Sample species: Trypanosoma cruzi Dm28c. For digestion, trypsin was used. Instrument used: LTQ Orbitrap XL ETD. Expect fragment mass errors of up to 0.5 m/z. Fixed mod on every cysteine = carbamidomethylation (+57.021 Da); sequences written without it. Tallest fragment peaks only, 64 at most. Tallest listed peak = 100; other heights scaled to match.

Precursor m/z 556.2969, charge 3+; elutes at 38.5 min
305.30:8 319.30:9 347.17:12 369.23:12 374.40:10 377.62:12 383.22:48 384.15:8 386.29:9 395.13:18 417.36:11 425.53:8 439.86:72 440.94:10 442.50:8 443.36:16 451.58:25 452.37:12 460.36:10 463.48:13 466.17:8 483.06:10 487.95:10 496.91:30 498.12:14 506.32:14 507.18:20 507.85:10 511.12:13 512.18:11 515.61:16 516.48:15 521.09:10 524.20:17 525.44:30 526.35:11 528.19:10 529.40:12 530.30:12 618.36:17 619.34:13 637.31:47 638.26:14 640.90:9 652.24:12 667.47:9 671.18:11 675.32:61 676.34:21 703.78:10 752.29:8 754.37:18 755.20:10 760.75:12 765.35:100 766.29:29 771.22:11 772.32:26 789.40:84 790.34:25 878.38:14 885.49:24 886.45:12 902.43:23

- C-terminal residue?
  K, lysine.

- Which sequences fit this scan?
  AHVSEIQINGGTIAEK [secure, 99%]

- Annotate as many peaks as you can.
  {"b6++": 319.30, "y3+": 347.17, "b7++": 383.22, "b4+ or y8++": 395.13, "b8++": 439.86, "y4+": 460.36, "b9++": 496.91, "b5+": 524.20, "b10++": 525.44, "y6+": 618.36, "b6+": 637.31, "b6+ M+1": 638.26, "y7+": 675.32, "y7+ M+1": 676.34, "b15++": 760.75, "b7+": 765.35, "b7+ M+1": 766.29, "y8+": 789.40, "y8+ M+1": 790.34, "b8+": 878.38, "y9+": 902.43}

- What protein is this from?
  Ribosomal protein L13 (TCDM_02783, V5B599), residues 218 to 233.

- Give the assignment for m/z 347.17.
  You are looking at y3+ at m/z 347.17, which corresponds to the last 3 residues (AEK), charge 1+.

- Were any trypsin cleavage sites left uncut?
  No site was missed.

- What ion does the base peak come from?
  The peak at m/z 765.35 is assigned to b7+, which represents the first 7 residues (AHVSEIQ), charge 1+.